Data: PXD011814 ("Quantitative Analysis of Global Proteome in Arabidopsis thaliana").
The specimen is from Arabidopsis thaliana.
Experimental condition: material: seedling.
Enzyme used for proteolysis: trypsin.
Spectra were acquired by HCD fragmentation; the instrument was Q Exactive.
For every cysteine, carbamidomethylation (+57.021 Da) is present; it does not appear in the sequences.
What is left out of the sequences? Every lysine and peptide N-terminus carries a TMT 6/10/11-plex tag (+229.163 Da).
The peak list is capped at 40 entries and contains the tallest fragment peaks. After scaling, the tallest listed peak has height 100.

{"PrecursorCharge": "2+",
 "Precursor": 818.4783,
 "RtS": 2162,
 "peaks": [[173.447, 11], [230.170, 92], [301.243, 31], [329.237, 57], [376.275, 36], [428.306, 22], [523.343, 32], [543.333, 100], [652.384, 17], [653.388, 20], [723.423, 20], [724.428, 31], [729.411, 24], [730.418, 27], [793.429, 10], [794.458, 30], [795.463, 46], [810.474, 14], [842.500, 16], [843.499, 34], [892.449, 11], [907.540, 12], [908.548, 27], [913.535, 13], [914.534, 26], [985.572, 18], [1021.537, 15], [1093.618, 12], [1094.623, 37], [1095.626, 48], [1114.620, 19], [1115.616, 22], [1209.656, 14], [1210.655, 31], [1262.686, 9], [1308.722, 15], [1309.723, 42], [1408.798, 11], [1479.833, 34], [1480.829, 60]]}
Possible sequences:
1) VVDWLAAEFK (0.99)
Modified residues: only the fixed ones; Precursor mass error: -1.1 ppm; Explained intensity: 45%; Bonds covered: 9 of 9; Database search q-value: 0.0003; Precursor neutral mass: 1634.942 Da; Order not shown by the fragments: none
What each peak is:
* 230.17 = intact tag
* 301.24 = a1
* 329.24 = b1
* 376.28 = y1
* 428.31 = b2
* 523.34 = y2
* 543.33 = b3
* 652.38 = y3
* 723.42 = y4
* 729.41 = b4
* 794.46 = y5
* 842.50 = b5
* 907.54 = y6
* 913.54 = b6
* 1093.62 = y7